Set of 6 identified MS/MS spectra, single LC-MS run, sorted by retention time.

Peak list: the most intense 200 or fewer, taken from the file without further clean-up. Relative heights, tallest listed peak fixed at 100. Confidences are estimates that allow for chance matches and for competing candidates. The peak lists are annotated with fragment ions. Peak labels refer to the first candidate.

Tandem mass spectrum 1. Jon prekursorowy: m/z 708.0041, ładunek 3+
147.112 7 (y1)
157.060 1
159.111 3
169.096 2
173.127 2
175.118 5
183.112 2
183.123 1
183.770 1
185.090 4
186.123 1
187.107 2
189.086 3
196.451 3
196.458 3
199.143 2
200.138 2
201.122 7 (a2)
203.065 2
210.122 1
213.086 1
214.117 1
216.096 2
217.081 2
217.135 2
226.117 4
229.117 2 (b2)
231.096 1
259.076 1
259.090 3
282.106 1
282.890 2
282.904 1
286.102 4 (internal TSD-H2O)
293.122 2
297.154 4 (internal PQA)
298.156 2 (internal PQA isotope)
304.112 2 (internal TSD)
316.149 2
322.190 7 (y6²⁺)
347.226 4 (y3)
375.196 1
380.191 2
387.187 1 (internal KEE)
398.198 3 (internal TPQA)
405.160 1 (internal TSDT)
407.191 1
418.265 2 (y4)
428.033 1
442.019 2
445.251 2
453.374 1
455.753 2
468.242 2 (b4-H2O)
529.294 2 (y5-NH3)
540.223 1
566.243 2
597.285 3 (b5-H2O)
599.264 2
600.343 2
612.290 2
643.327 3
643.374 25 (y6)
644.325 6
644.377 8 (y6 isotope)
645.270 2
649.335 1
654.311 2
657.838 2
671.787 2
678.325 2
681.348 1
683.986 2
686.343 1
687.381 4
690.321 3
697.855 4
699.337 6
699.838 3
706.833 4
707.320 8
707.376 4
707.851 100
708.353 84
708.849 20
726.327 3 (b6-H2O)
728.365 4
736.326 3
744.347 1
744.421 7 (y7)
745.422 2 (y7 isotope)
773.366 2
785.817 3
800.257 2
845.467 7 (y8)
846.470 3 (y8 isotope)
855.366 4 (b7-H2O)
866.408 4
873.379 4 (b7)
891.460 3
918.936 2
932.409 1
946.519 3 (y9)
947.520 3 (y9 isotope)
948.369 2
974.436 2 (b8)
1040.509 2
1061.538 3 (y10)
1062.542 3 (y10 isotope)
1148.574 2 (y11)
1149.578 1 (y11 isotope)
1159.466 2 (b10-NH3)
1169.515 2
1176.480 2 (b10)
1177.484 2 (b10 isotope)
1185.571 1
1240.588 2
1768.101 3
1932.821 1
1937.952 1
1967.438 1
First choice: EVKEEEETSDTTTPQATVK
Posterior probability: 99%
Alternatives: n/a
Error: -2.7 ppm
Matched intensity: 26%
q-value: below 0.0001
Organism: Sparus aurata

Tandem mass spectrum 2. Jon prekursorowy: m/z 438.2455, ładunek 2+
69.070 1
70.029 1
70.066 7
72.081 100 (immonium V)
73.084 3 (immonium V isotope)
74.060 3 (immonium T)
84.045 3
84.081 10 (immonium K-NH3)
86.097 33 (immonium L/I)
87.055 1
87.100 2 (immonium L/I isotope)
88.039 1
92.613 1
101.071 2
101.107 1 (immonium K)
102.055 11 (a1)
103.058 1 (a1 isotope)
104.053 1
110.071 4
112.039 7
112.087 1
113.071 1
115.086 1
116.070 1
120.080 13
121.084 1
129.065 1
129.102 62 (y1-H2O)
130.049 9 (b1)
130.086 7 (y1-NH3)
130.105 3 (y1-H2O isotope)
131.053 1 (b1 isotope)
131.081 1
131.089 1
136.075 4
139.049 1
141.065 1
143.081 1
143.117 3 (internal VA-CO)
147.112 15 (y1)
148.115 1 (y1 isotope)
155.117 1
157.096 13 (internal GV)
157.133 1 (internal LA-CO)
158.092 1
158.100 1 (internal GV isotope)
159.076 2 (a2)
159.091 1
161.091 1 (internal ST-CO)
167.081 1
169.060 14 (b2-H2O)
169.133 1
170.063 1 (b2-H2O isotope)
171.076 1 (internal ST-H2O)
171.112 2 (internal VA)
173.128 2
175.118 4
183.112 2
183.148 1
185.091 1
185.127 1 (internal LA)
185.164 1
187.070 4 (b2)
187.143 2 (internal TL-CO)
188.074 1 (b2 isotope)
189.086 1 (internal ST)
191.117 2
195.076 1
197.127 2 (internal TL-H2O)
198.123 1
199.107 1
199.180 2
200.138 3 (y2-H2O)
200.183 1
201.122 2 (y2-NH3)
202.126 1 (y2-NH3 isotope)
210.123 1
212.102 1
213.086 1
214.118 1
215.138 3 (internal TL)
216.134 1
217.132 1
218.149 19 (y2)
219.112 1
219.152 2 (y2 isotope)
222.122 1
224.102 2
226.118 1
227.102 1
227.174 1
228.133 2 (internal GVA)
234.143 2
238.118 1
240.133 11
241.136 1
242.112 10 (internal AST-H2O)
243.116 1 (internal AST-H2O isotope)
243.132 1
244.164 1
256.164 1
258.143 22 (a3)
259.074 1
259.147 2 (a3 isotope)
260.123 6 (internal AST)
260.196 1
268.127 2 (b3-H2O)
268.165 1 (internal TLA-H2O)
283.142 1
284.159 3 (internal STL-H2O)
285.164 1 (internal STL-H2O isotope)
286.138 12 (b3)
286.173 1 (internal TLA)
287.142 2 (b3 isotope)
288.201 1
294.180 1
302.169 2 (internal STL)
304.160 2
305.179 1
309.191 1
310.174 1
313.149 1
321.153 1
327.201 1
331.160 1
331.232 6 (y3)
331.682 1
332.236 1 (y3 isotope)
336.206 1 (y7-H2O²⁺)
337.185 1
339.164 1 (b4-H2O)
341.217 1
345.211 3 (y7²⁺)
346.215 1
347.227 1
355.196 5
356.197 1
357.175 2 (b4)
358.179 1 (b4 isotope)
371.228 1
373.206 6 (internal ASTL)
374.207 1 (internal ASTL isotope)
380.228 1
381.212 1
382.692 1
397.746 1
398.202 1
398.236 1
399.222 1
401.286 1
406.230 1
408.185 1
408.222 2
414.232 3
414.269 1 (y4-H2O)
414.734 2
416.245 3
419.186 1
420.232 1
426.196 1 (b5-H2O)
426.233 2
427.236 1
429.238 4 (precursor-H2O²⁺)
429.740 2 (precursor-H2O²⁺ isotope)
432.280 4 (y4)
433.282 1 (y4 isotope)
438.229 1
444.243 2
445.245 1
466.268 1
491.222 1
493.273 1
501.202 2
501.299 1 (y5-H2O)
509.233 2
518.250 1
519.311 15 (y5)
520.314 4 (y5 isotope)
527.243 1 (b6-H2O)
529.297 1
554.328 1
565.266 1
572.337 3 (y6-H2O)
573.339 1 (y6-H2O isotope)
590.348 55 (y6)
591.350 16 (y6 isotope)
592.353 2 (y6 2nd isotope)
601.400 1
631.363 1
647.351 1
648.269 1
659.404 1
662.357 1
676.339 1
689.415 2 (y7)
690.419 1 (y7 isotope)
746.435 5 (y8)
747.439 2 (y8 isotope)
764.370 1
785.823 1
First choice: [Acetyl]-SGVASTLAK
Posterior probability: 99%
Alternatives: n/a
Error: +0.5 ppm
Matched intensity: 78%
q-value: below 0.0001

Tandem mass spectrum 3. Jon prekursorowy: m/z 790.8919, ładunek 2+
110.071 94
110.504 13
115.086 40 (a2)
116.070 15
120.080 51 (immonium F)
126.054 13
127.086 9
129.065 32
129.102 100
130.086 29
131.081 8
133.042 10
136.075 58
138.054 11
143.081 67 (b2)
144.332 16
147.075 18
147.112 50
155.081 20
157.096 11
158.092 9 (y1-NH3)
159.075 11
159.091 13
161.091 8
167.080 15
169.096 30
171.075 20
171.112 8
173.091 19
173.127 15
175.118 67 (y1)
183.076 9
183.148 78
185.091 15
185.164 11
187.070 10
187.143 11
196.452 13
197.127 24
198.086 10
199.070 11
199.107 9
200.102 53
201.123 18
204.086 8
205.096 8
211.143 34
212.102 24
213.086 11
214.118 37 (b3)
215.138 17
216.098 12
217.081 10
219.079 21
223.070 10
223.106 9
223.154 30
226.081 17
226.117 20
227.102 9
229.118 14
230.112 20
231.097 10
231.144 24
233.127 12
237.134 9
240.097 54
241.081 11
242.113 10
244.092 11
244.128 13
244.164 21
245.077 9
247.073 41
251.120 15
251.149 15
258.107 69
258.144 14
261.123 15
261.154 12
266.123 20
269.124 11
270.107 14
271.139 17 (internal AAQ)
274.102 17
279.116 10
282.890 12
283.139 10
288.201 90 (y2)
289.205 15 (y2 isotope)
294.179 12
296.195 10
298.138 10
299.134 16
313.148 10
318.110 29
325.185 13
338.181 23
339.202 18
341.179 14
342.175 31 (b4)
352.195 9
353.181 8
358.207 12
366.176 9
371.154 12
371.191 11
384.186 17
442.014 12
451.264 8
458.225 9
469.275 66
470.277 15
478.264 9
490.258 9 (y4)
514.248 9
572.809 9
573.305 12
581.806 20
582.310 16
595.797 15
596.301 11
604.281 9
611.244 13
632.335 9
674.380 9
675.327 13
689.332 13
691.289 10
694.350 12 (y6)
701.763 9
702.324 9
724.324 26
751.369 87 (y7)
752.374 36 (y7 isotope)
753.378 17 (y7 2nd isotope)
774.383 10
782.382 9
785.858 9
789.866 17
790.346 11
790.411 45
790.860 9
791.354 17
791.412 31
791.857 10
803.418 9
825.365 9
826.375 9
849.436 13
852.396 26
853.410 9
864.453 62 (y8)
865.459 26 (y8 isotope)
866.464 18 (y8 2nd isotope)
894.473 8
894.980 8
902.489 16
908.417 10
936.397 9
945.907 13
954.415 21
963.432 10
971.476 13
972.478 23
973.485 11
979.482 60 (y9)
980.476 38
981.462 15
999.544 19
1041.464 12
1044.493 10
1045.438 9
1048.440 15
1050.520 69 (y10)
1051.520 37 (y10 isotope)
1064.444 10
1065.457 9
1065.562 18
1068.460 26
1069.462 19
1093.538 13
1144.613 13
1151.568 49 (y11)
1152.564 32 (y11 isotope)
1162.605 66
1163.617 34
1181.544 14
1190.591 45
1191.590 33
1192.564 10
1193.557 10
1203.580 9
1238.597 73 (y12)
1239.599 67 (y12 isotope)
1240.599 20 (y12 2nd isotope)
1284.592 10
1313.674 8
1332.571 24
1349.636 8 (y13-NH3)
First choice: AAAQSTADIGGFSDLR with an M+1 precursor
Posterior probability: 90%
Alternatives: n/a
Matched intensity: 26%
Apparently also in the isolation window: SEHEQLTENIPIQYNSGHFK, 3+, precursor 791.05. Ions: 147.112 -> y1; 217.081 -> b2; 294.179 -> y2; 611.244 -> b5; 689.332 -> y6; 724.324 -> b6; 825.365 -> b7; 852.396 -> y7; 954.415 -> b8; 1068.460 -> b9; 1093.538 -> y9; 1181.544 -> b10; 1190.591 -> y10

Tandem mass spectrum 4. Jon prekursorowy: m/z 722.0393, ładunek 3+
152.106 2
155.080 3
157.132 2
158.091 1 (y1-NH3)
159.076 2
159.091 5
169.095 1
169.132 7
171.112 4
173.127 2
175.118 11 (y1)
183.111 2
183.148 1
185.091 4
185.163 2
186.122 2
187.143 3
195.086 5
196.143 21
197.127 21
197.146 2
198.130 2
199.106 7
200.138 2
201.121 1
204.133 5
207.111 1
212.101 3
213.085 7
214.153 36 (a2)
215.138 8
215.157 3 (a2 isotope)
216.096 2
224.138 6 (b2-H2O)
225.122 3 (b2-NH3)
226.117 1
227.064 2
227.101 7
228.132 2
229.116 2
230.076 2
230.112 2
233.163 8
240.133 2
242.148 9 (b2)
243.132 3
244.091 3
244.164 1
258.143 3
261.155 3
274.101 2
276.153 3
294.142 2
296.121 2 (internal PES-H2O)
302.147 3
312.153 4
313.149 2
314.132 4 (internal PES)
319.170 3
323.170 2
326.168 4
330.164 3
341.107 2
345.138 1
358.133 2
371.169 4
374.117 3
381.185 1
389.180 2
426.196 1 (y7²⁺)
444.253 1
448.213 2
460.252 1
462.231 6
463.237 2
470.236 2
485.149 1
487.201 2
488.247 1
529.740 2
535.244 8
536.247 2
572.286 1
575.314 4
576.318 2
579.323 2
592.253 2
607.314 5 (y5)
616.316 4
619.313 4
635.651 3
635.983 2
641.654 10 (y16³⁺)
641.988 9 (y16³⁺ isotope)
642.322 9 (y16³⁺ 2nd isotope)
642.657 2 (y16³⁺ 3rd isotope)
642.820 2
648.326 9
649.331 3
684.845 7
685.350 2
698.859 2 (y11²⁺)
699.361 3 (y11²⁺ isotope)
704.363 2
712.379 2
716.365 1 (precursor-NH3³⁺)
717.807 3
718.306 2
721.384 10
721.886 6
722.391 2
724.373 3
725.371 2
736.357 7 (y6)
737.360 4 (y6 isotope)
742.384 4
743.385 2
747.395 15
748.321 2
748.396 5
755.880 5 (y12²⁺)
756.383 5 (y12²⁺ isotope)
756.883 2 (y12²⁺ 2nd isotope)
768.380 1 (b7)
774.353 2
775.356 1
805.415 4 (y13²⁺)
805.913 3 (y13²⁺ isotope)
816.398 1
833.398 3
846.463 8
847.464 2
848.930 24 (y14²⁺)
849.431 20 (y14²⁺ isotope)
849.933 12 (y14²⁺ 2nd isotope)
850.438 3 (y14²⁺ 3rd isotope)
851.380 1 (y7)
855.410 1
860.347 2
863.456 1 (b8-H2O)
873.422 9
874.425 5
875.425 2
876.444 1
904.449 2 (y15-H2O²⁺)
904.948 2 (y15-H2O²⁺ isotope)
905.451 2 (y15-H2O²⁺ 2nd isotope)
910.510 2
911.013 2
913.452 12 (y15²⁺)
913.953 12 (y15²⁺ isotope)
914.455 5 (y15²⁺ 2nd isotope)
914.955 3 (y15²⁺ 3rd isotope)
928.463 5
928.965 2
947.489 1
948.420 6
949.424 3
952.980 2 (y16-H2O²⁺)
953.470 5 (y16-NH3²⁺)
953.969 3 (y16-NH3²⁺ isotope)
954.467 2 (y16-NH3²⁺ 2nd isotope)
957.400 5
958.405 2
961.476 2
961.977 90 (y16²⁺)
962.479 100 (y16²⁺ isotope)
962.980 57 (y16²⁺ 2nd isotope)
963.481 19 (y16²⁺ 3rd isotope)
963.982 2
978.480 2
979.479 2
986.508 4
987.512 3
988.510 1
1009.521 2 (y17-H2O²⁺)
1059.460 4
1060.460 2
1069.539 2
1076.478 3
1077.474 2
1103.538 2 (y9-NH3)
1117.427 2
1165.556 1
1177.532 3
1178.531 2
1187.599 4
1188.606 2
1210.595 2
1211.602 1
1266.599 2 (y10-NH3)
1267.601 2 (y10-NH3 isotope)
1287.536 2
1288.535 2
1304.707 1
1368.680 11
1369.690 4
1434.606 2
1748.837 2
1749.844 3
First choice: QIPESVNLYLRDEGFVER
Posterior probability: 99%
Alternatives: n/a
Error: +0.0 ppm
Matched intensity: 52%
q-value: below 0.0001
Organism: Sparus aurata

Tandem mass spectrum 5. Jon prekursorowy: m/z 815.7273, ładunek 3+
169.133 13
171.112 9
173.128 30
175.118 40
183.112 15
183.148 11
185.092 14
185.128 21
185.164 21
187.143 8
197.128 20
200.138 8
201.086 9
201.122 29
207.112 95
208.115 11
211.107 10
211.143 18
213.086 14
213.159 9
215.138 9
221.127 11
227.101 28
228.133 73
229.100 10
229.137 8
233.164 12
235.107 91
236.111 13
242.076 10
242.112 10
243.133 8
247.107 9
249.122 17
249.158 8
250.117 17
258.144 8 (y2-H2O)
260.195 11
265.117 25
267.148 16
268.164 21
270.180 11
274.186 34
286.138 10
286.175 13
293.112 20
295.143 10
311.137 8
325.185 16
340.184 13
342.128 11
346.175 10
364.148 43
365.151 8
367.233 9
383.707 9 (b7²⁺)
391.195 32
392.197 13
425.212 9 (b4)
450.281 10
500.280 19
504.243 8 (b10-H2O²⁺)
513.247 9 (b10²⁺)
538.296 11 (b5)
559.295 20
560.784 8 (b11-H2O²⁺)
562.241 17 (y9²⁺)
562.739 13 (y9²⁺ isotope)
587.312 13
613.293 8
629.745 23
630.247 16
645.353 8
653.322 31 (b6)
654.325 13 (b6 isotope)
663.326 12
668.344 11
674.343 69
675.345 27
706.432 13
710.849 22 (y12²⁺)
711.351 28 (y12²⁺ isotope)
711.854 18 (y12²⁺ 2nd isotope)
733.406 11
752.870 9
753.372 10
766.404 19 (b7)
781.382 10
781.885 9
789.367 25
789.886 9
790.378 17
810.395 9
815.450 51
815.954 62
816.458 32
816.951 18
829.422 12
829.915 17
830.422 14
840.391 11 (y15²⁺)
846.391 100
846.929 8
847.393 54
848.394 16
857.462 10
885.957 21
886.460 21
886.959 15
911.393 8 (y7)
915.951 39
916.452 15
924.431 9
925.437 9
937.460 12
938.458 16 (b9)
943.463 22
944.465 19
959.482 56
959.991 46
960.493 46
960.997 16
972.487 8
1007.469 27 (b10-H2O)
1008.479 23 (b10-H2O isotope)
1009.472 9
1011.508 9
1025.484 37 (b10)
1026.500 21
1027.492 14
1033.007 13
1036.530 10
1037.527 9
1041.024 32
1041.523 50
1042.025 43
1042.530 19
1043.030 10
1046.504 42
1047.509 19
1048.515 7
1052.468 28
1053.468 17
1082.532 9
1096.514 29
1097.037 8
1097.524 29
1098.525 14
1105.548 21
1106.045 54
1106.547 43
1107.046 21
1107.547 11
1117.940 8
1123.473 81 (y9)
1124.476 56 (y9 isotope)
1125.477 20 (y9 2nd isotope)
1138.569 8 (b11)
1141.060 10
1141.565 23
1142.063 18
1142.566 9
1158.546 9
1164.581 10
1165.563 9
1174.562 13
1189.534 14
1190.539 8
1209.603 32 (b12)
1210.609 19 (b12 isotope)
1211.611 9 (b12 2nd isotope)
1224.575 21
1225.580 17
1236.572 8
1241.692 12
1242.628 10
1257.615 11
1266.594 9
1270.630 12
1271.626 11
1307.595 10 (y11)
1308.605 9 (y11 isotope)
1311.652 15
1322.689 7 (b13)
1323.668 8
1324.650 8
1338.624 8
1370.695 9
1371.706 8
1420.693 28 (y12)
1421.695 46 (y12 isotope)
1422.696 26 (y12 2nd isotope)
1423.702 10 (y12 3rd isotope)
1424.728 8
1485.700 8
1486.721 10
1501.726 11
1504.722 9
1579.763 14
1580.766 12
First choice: HSTVLDIGDSLAIPDEFTEEEK
Posterior probability: 90%
Alternatives: n/a
Error: +0.2 ppm
Matched intensity: 18%
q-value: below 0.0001
Apparently also in the isolation window: INYLTFIGTPVQATNMNDFKR, 3+, precursor 815.09. Ions: 175.118 -> y1; 228.133 -> b2; 391.195 -> b3; 450.281 -> y3; 924.431 -> y7; 1096.514 -> y9; 1224.575 -> y10

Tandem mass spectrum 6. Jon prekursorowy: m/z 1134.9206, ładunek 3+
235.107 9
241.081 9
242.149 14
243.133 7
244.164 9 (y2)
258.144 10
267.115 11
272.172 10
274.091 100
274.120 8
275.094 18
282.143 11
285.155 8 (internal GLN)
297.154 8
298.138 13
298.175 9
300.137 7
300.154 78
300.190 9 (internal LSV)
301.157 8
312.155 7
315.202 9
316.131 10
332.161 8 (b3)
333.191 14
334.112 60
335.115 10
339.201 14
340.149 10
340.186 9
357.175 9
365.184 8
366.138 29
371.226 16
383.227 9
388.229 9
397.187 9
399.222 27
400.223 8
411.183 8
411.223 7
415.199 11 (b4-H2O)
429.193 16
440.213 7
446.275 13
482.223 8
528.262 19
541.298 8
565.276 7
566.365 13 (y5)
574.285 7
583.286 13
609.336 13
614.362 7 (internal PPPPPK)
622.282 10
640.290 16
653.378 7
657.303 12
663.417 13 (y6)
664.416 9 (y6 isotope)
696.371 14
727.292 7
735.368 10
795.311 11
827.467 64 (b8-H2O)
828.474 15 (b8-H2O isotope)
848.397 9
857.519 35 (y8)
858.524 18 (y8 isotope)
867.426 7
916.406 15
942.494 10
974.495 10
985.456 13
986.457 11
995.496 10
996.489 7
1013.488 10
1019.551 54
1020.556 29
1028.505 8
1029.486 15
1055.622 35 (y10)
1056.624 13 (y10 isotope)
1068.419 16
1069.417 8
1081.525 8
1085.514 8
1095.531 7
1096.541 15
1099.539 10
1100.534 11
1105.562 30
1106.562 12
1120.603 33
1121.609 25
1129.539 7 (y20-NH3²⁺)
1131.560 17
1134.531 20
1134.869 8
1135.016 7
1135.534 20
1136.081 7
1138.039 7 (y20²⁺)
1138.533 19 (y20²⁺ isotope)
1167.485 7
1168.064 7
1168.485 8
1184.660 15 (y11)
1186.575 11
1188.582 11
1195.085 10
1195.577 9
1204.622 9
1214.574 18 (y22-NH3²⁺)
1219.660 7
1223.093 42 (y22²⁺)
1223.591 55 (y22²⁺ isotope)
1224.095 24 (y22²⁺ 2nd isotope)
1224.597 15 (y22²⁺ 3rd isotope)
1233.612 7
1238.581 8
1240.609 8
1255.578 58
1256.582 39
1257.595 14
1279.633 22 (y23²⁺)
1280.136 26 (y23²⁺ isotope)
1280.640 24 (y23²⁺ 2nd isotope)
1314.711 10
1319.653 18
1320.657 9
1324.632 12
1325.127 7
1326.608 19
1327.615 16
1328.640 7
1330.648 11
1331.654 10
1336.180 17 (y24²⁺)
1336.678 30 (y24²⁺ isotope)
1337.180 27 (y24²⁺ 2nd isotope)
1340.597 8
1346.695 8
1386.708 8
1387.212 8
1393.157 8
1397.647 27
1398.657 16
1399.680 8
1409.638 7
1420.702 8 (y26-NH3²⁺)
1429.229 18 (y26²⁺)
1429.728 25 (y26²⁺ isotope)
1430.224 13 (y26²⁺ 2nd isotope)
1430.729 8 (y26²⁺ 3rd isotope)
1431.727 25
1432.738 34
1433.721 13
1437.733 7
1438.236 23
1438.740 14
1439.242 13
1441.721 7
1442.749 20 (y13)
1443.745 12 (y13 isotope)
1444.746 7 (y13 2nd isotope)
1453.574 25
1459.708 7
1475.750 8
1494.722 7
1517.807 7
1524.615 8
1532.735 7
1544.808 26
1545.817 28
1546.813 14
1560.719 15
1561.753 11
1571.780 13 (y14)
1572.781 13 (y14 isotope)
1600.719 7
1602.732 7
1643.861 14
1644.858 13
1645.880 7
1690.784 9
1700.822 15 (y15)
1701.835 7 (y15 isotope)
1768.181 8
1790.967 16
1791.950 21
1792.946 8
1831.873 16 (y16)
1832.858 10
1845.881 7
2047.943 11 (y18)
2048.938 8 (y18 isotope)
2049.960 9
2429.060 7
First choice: VMTTLSVLLGLNLSEMEEEEEPTPPPPPKPK
Posterior probability: 99%
Alternatives: n/a
Error: +1.5 ppm
Matched intensity: 27%
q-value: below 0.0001
Organism: Sparus aurata

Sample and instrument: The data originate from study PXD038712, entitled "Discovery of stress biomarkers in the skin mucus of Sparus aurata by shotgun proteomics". Source organism: Sparus aurata. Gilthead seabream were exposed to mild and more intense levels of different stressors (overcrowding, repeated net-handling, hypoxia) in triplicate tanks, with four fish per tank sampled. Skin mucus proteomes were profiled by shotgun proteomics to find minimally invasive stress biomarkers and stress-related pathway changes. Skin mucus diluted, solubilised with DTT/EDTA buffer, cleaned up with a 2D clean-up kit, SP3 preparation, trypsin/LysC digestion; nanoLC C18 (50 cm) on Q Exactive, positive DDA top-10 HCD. Protein cleavage by trypsin. These spectra were measured on Q Exactive.